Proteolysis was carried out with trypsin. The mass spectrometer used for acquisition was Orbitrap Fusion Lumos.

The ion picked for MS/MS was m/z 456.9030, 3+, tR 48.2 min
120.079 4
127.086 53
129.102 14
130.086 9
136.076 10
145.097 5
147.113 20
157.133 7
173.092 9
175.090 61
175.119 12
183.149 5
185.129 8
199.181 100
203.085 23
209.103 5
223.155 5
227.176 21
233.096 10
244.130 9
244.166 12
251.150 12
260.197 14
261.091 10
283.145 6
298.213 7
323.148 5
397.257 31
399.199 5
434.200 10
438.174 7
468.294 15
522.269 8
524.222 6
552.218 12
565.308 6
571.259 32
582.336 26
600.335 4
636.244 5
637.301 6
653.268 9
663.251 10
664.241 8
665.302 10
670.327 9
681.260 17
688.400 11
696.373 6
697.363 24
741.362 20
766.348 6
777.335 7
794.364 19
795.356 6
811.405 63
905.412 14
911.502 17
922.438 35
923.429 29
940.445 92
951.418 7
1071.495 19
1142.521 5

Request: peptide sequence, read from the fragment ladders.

The 3+ precursor ion, m/z 456.9030, has neutral mass 1367.687 Da.

y ladder, read from the C-terminal end, beginning with water plus a proton (19.018):
y1 147.113: +128.095 = K
y2 260.197: +113.084 = L/I
y3 397.257: +137.060 = H
y4 468.294: +71.037 = A
y5 582.336: +114.042 = N
y6 697.363: +115.027 = D
y7 811.405: +114.042 = N
y8 940.445: +129.040 = E
y9 1071.495: +131.050 = M
y10 1142.521: +71.026 = A
Mass difference, last y ion to MH+: 226.17 = perhaps L/I + L/I

Reading the b ions from the N-terminus, with a proton (1.007) as the start:
b2 227.176: +226.169 = perhaps L/I + L/I
b3 298.213: +71.037 = A

So far the sequence reads [226.169]AMENDNAHLK, with masses in place of the unread parts. Leu and Ile weigh the same, so both are written L.

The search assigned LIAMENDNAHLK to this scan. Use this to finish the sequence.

LI weighs 226.168, for the gap of 226.169.
Calculated mass 1367.687 Da; observed 1367.687 Da.

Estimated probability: 99%
Fragment matches: {"y1+ +K": 147.113, "y2+ +L": 260.197, "y3+ +H": 397.257, "y4+ +A": 468.294, "y5+ +N": 582.336, "y6+ +D": 697.363, "y7+ +N": 811.405, "y8+ +E": 940.445, "y9+ +M": 1071.495, "y10+ +A": 1142.521, "b2+ +LI": 227.176, "b3+ +A": 298.213, "y1-H2O+": 129.102, "y1-NH3+": 130.086, "y5-NH3+": 565.308, "y8-H2O+": 922.438, "y8-NH3+": 923.429, "a2+": 199.181, "IA-CO internal": 157.133, "AM-CO internal": 175.090, "IA internal": 185.129, "AM internal": 203.085, "AH internal": 209.103, "HL-CO internal": 223.155, "ME-CO internal": 233.096, "HL internal": 251.150, "ME internal": 261.091, "NAH internal": 323.148, "DNAH internal": 438.174}